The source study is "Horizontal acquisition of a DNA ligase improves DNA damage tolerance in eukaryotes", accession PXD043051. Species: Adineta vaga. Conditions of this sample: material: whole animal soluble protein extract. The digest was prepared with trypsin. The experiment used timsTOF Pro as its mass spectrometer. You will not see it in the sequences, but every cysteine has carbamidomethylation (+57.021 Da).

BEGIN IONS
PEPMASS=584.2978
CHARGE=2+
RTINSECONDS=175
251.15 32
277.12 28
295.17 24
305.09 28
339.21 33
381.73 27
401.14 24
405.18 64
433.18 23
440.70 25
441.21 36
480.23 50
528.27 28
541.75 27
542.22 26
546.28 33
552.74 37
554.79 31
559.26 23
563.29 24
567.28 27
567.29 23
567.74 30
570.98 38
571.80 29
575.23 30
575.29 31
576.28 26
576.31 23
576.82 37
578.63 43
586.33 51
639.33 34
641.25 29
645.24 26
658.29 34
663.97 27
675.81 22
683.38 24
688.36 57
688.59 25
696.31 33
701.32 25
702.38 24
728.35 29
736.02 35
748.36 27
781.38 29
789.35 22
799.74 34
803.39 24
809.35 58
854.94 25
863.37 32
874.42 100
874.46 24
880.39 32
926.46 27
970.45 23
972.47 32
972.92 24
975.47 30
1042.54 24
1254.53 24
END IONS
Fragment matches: 688.36 is y6, 803.39 is y7 +D, 874.42 is y8 +A, 480.23 is b4, 809.35 is b7 +AEE, 405.18 is b7²⁺, 880.39 is b8 +A, 440.70 is b8²⁺, 863.37 is b8-NH3, 975.47 is b9-H2O, 575.29 is p-H2O²⁺
Assignment: HRADAEEAIR
Est. probability: 0.99
Molecular formula: C47H78N18O17
Monoisotopic mass: 1166.5792 Da
Precursor error: +1.6 ppm
Precursor neutral mass: 1166.581 Da
Stretches of unproven order: H1-R2, A5-E7, I9-R10